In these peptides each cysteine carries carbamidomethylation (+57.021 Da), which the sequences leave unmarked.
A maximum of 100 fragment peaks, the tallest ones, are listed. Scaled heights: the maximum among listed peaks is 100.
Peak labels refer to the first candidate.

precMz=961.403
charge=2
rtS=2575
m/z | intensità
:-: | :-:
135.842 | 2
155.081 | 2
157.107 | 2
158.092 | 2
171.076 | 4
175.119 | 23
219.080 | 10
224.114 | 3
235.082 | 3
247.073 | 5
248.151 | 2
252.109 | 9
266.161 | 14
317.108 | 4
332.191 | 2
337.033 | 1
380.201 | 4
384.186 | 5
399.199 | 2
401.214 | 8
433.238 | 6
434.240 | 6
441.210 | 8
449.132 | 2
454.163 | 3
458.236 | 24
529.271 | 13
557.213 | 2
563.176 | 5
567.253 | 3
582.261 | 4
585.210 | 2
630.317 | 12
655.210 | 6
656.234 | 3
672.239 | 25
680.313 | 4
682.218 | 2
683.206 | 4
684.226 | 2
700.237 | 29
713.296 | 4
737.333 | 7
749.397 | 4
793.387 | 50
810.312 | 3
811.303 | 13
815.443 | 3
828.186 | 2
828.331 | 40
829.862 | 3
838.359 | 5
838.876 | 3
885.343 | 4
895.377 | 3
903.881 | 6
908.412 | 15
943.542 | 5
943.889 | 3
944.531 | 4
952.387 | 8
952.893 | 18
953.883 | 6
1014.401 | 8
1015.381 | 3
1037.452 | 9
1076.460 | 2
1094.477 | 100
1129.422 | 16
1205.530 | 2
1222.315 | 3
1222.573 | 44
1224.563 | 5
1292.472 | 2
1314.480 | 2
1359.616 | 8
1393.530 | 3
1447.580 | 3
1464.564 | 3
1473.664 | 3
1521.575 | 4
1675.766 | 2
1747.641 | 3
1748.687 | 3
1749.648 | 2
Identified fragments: 175.119 (y1), 401.214 (y3), 458.236 (y4), 529.271 (y5), 630.317 (y6), 793.387 (y7), 908.412 (y8), 1037.452 (y9), 1094.477 (y10), 1222.573 (y11), 1359.616 (y12), 680.313 (y12++), 1473.664 (y13), 737.333 (y13++), 838.359 (y15++), 903.881 (y16++), 247.073 (b2), 449.132 (b4), 563.176 (b5), 700.237 (b6), 828.331 (b7), 885.343 (b8), 1014.401 (b9), 1129.422 (b10), 1292.472 (b11), 1393.530 (b12), 1464.564 (b13), 1521.575 (b14), 157.107 (y1-H2O), 158.092 (y1-NH3), 384.186 (y3-NH3), 441.210 (y4-NH3), 1076.460 (y10-H2O), 1205.530 (y11-NH3), 829.862 (y15-NH3++), 895.377 (y16-NH3++), 682.218 (b6-H2O), 683.206 (b6-NH3), 810.312 (b7-H2O), 811.303 (b7-NH3), 219.080 (a2), 672.239 (a6), 952.387 (p-H2O++), 952.893 (p-NH3++), 155.081 (int(GP)), 224.114 (int(NH-CO)), 252.109 (int(NH)), 266.161 (int(HK)), 317.108 (int(SDN)), 380.201 (int(NHK))
First choice: DMSDNHKGEDYTAGPER (0.99)
Formula: C77H116N24O32S; Monoisotopic mass: 1920.7908 Da; Bond coverage: 14 of 16; From protein: 50s ribosomal protein L17, putative (LtaPh_1601600, A0A640KIQ7); Species: Leishmania tarentolae; Measured neutral mass: 1920.791 Da; Stretches of unproven order: S3-D4, P15-E16

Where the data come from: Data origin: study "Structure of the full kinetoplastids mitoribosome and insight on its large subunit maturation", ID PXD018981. The study covers Leishmania tarentolae and Trypanosoma cruzi cruzi. Proteolysis was carried out with trypsin. These are HCD spectra acquired on Q Exactive.